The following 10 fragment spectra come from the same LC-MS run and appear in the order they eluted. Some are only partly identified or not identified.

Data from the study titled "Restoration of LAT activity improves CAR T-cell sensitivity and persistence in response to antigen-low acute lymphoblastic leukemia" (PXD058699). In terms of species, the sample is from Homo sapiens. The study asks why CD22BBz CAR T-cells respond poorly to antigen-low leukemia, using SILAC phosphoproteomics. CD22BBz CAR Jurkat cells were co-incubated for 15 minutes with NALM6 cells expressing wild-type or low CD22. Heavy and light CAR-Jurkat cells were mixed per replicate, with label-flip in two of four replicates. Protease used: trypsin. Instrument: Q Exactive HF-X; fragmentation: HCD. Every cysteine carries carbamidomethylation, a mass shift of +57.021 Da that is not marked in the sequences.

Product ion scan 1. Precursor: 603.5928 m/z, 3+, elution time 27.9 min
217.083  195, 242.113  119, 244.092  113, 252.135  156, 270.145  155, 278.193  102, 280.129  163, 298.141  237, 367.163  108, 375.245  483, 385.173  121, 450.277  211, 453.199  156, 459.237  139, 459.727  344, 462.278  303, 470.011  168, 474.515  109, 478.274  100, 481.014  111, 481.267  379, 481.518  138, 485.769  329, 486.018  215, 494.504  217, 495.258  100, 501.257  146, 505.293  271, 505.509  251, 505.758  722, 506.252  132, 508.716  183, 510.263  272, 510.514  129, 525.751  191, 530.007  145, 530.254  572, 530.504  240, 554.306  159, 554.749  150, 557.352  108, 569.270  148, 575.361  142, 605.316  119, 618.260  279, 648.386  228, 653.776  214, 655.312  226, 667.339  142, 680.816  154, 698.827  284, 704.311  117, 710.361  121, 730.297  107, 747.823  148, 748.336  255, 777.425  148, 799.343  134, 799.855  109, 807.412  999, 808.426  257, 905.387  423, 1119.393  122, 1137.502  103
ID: QS[Phospho]PGHQDSDSDLSPPR[Label:13C(6)] (50%) or QSPGHQDS[Phospho]DSDLSPPR[Label:13C(6)] (30%) or anything else (20%)
Observed mass: 1807.757 Da
Marked peaks for the leading candidate: {"278.19": "y2+", "375.25": "y3+", "462.28": "y4+", "557.35": "y5-H2O+", "575.36": "y5+", "777.43": "y7+", "1119.39": "b10+"}

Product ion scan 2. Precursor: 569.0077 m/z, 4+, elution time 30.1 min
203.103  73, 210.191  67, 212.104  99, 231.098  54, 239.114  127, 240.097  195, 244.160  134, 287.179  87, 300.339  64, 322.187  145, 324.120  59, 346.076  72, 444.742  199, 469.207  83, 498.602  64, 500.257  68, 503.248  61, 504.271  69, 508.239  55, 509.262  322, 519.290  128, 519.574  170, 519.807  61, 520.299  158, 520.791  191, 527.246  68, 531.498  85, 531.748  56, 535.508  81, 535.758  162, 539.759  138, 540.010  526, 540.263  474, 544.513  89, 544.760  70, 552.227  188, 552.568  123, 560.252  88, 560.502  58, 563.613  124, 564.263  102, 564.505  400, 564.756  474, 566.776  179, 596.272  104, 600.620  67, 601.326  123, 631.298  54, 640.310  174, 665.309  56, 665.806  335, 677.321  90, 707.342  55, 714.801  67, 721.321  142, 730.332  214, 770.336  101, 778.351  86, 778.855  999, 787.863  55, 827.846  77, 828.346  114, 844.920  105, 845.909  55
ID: QQTEK[Label:2H(4)]PES[Phospho]EDEWER[Label:13C(6)]TER[Label:13C(6)] (99%)
Modified residues: a SILAC label on K5, phosphorylation on S8, a heavy SILAC label on R14 and a heavy SILAC label on R17; Bond coverage: 8 of 16; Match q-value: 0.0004; Observed mass: 2272.002 Da
Marked peaks: {"203.10": "int(TE-CO)", "231.10": "int(TE)", "239.11": "b2-H2O+", "240.10": "b2-NH3+", "287.18": "y4++", "444.74": "y6++", "469.21": "b4-H2O+", "500.26": "y7-H2O++", "509.26": "y7++", "544.51": "p-H3PO4++++", "544.76": "p-H3PO4++++ 13C", "552.23": "y12+++", "564.51": "p-H2O++++", "564.76": "p-NH3++++", "566.78": "y8++", "596.27": "y13+++", "601.33": "b5-H2O+", "631.30": "y9++", "665.81": "y10-H3PO4++", "714.80": "y10++", "730.33": "y11-H3PO4++", "778.86": "y12-H3PO4++", "827.85": "y12++", "828.35": "y12++ 13C", "844.92": "y13-H3PO4++"}

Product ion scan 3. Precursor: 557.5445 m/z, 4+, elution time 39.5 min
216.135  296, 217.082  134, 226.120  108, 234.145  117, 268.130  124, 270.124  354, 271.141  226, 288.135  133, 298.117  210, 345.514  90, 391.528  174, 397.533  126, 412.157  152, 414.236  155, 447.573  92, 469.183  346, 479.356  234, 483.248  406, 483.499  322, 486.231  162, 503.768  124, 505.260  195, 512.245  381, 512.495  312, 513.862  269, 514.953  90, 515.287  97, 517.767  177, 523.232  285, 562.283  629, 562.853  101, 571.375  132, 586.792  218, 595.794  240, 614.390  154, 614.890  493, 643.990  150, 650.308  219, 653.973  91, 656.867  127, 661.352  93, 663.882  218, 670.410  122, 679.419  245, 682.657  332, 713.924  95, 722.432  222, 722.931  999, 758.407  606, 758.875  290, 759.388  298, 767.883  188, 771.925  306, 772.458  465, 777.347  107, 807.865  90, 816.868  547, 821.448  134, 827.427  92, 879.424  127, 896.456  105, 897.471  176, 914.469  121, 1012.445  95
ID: EWNGVVSESDS[Phospho]PVK[Label:2H(4)]R[Label:13C(6)]PGR[Label:13C(6)]K[Label:2H(4)] (90%)
Modified residues: phosphorylation on S11, a SILAC label on K14, a heavy SILAC label on R15, a heavy SILAC label on R18 and a SILAC label on K19; Bond coverage: 5 of 18; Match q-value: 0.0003; Observed mass: 2226.149 Da
Marked peaks: {"271.14": "int(NGV)", "288.14": "a2+", "298.12": "b2-H2O+", "412.16": "b3-H2O+", "469.18": "b4-H2O+", "479.36": "y8++", "513.86": "y9-H3PO4++", "514.95": "y13+++", "515.29": "y13+++ 13C", "562.85": "y9++", "571.38": "y10-H3PO4++", "614.89": "y11-H3PO4++", "663.88": "y11++", "679.42": "y12-H3PO4++", "722.93": "y13-H3PO4++", "771.93": "y13++", "772.46": "y14-H3PO4++", "821.45": "y14++"}

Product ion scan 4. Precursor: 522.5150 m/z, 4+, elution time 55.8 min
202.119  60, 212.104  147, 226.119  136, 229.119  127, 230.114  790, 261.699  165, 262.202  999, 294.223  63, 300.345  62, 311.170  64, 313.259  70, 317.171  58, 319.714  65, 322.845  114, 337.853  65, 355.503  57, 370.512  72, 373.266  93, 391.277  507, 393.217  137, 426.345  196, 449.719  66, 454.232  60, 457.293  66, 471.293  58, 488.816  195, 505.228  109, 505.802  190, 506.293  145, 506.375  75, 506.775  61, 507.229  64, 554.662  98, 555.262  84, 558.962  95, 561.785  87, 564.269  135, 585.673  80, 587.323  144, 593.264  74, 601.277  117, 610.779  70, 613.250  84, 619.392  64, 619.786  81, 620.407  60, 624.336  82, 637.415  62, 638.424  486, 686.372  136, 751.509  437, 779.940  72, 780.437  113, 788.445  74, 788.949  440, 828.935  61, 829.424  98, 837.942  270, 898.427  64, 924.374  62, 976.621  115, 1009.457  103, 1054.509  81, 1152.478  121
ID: TQLSQGR[Label:13C(6)]S[Phospho]S[Phospho]PQLDPLR[Label:13C(6)]K[Label:2H(4)] (50%) or TQLS[Phospho]QGR[Label:13C(6)]SS[Phospho]PQLDPLR[Label:13C(6)]K[Label:2H(4)] (35%) or TQLS[Phospho]QGR[Label:13C(6)]S[Phospho]SPQLDPLR[Label:13C(6)]K[Label:2H(4)] (10%)
Observed mass: 2086.031 Da
Marked peaks for the leading candidate: {"202.12": "a2+", "212.10": "b2-H2O+", "226.12": "int(PQ)", "229.12": "int(LD)", "230.11": "b2+", "262.20": "y4++", "313.26": "y2+", "319.71": "y5++", "373.27": "int(PLR[Label:13C(6)])", "426.35": "y3+", "454.23": "int(PQLD)", "488.82": "y8++", "506.38": "y4-NH3+", "507.23": "b9-H3PO4++", "619.79": "b11-H3PO4++", "638.42": "y5+", "751.51": "y6+", "976.62": "y8+"}

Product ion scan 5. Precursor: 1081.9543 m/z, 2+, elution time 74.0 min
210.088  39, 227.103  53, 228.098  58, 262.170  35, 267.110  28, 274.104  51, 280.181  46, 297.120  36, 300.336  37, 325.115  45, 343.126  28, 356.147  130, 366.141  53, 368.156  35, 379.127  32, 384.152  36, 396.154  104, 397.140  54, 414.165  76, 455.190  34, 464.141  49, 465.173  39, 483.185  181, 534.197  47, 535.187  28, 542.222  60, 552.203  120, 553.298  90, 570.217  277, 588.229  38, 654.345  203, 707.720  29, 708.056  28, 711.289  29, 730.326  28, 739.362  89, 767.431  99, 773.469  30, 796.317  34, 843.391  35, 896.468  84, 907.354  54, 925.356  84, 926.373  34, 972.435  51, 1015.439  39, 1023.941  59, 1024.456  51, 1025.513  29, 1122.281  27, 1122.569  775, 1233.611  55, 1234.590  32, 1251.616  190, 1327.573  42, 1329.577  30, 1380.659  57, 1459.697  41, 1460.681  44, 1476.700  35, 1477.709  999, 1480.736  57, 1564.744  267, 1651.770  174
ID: GESS[Phospho]ASSPEEPEEITCLEK[Label:2H(4)] (90%) or GES[Phospho]SASSPEEPEEITCLEK[Label:2H(4)] (5%)
Modified residues: phosphorylation on S4 and a SILAC label on K19; Bond coverage: 13 of 18; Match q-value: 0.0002; Observed mass: 2161.894 Da
Marked peaks for the leading candidate: {"227.10": "int(PE)", "262.17": "y2-H2O+", "274.10": "b3+", "280.18": "y2+", "343.13": "b4-H3PO4+", "356.15": "int(PEE)", "414.17": "b5-H3PO4+", "553.30": "y4+", "588.23": "b7-H3PO4+", "654.35": "y5+", "711.29": "int(PEEPEE)", "739.36": "y12++", "767.43": "y6+", "896.47": "y7+", "1025.51": "y8+", "1122.57": "y9+", "1233.61": "y10-H2O+", "1234.59": "y10-NH3+", "1251.62": "y10+", "1380.66": "y11+", "1459.70": "y12-H2O+", "1460.68": "y12-NH3+", "1477.71": "y12+", "1564.74": "y13+", "1651.77": "y14+"}

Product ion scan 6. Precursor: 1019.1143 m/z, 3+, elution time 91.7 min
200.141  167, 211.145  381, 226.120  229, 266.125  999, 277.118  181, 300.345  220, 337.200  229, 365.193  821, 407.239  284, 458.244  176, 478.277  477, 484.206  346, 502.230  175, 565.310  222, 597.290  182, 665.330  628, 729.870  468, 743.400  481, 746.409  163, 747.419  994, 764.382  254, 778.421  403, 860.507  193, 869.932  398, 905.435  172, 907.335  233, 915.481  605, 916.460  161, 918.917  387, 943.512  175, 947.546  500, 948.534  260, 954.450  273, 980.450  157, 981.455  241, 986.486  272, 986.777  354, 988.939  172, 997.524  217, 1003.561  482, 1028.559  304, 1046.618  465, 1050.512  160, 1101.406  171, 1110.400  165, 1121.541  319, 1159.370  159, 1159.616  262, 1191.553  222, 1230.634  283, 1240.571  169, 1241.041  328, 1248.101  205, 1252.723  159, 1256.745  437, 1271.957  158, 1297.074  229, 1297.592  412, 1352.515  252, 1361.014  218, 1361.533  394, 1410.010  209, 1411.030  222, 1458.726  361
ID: AGHVLSSSAGNS[Phospho]APNS[Phospho]PMAMLHIGSNPER[Label:13C(6)] (35%) or AGHVLSSS[Phospho]AGNSAPNS[Phospho]PMAMLHIGSNPER[Label:13C(6)] (35%) or AGHVLSS[Phospho]SAGNSAPNS[Phospho]PMAMLHIGSNPER[Label:13C(6)] (25%)
Observed mass: 3054.321 Da
Marked peaks for the leading candidate: {"266.13": "b3+", "337.20": "a4+", "365.19": "b4+", "407.24": "y3+", "458.24": "y8++", "478.28": "b5+", "565.31": "b6+", "665.33": "y6+", "729.87": "y13++", "764.38": "y14-H3PO4++", "778.42": "y7+", "869.93": "y16-H3PO4++", "905.44": "y17-H3PO4++", "915.48": "y8+", "918.92": "y16++", "954.45": "y17++", "988.94": "y18-H3PO4++", "1028.56": "y9+", "1050.51": "b12-H3PO4+", "1121.54": "b13-H3PO4+", "1159.62": "y10+", "1230.63": "y11+", "1297.07": "y25-H3PO4++", "1458.73": "y13+"}

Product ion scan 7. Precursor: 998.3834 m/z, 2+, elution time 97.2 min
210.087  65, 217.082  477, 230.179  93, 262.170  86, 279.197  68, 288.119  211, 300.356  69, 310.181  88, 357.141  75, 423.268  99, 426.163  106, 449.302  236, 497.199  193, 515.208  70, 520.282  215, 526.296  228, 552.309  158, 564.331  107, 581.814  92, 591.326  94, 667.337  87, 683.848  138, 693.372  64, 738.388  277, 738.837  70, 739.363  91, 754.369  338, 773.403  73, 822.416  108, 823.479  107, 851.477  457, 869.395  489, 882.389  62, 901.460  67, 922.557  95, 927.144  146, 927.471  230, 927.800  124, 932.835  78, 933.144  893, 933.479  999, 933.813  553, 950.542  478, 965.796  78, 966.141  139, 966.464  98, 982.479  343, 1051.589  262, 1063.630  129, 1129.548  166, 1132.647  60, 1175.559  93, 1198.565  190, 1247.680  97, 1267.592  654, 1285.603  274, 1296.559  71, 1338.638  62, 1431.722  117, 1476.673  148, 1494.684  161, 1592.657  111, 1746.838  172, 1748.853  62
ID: TDAS[Phospho]SASS[Phospho]FLDSDELER[Label:13C(6)] (50%) or TDASS[Phospho]ASS[Phospho]FLDSDELER[Label:13C(6)] (45%)
Observed mass: 1994.752 Da
Marked peaks for the leading candidate: {"217.08": "b2+", "288.12": "b3+", "310.18": "y2+", "357.14": "b4-H3PO4+", "423.27": "y3+", "515.21": "b6-H3PO4+", "552.31": "y4+", "667.34": "y5+", "754.37": "y6+", "869.40": "y7+", "982.48": "y8+", "1129.55": "y9+", "1198.57": "y10-H3PO4+", "1285.60": "y11-H3PO4+"}

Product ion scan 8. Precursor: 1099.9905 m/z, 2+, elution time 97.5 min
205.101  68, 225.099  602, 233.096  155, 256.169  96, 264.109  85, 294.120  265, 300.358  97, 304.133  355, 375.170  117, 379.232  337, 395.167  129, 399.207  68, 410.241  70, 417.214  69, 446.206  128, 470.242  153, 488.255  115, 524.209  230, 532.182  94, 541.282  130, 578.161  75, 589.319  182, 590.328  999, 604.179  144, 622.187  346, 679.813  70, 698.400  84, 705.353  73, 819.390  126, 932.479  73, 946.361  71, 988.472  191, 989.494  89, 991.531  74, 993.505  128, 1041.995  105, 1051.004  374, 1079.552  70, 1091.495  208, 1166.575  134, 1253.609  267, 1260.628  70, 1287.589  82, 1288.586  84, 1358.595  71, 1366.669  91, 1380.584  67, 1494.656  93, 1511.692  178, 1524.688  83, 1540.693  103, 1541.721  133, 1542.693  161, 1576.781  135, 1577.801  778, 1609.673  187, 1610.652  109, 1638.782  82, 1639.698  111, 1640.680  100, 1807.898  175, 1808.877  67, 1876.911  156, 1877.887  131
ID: SHS[Phospho]TEPNLSSFLNDPNPMK[Label:2H(4)] (95%)
Modified residues: phosphorylation on S3 and a SILAC label on K19; Bond coverage: 11 of 18; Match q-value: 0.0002; Observed mass: 2197.966 Da
Marked peaks: {"225.10": "b2+", "294.12": "b3-H3PO4+", "379.23": "y3+", "395.17": "b4-H3PO4+", "524.21": "b5-H3PO4+", "590.33": "y5+", "604.18": "b5-H2O+", "622.19": "b5+", "705.35": "y6+", "819.39": "y7+", "932.48": "y8+", "946.36": "b8+", "1051.00": "p-H3PO4++", "1079.55": "y9+", "1091.50": "p-NH3++", "1166.58": "y10+", "1253.61": "y11+", "1380.58": "b12+", "1494.66": "b13+", "1511.69": "b14-H3PO4+", "1577.80": "y14+", "1609.67": "b14+", "1807.90": "y16+", "1876.91": "y17-H3PO4+"}

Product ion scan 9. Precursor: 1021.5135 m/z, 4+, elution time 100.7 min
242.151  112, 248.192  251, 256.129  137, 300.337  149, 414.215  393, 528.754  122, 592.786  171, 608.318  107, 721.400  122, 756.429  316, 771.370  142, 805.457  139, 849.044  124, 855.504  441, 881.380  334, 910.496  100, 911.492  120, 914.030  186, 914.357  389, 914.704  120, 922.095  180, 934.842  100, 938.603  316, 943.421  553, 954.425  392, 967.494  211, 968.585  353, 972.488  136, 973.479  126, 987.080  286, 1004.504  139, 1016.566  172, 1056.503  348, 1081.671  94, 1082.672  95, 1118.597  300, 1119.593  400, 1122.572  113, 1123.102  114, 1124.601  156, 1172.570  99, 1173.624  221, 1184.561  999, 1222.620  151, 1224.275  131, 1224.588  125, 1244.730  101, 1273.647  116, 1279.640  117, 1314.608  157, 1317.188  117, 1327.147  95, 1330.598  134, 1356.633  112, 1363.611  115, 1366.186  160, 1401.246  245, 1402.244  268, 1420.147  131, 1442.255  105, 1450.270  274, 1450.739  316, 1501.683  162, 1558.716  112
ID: LYHPDSTELQPASSLTSGS[Phospho]PER[Label:13C(6)]AEAQYLLVSNGHLPK[Label:2H(4)] (75%) or LYHPDSTELQPASSLTS[Phospho]GSPER[Label:13C(6)]AEAQYLLVSNGHLPK[Label:2H(4)] (15%)
Observed mass: 4082.025 Da
Marked peaks for the leading candidate: {"242.15": "int(LQ)", "248.19": "y2+", "256.13": "int(PAS)", "414.22": "b3+", "528.75": "b9++", "592.79": "b10++", "756.43": "y7+", "855.50": "y8+", "943.42": "b8+", "968.59": "y9+", "1016.57": "y18++", "1056.50": "b9+", "1081.67": "y10+", "1082.67": "y10+ 13C", "1123.10": "y21-H3PO4++", "1173.62": "y22-H3PO4++", "1184.56": "b10+", "1222.62": "y22++", "1244.73": "y11+", "1317.19": "y25-H3PO4++", "1366.19": "y25++", "1401.25": "y27-H3PO4++", "1420.15": "b26++", "1501.68": "b27++"}

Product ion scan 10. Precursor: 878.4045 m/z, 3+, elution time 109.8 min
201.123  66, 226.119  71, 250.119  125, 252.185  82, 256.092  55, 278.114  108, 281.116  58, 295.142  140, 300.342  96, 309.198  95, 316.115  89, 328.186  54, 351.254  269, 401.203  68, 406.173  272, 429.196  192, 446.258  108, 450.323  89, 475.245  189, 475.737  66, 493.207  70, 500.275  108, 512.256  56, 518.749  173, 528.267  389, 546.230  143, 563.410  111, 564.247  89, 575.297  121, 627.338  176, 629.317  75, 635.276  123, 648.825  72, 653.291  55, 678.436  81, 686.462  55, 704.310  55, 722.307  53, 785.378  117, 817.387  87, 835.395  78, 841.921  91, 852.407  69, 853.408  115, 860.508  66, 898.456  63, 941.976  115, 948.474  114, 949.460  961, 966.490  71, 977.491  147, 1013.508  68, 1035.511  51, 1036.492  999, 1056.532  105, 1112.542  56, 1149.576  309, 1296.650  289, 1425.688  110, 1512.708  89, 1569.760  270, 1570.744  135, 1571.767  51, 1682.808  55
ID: ES[Phospho]PQSAASLLGSEFLSPNYEHGAR[Label:13C(6)] (95%)
Modified residues: phosphorylation on S2 and a heavy SILAC label on R24; Bond coverage: 17 of 23; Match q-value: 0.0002; Observed mass: 2632.192 Da
Marked peaks: {"201.12": "int(SL)", "226.12": "int(PQ)", "250.12": "int(NY-CO)", "278.11": "int(NY)", "309.20": "y3+", "446.26": "y4+", "518.75": "y9++", "575.30": "y5+", "648.83": "y11++", "653.29": "b7-H3PO4+", "785.38": "y14++", "835.40": "y23+++", "841.92": "y15++", "852.41": "y7+", "853.41": "b9-H3PO4+", "898.46": "y16++", "941.98": "y17++", "949.46": "y8+", "966.49": "b10-H3PO4+", "977.49": "y18++", "1036.49": "y9+", "1056.53": "y20++", "1149.58": "y10+", "1296.65": "y11+", "1425.69": "y12+", "1512.71": "y13+", "1569.76": "y14+", "1682.81": "y15+"}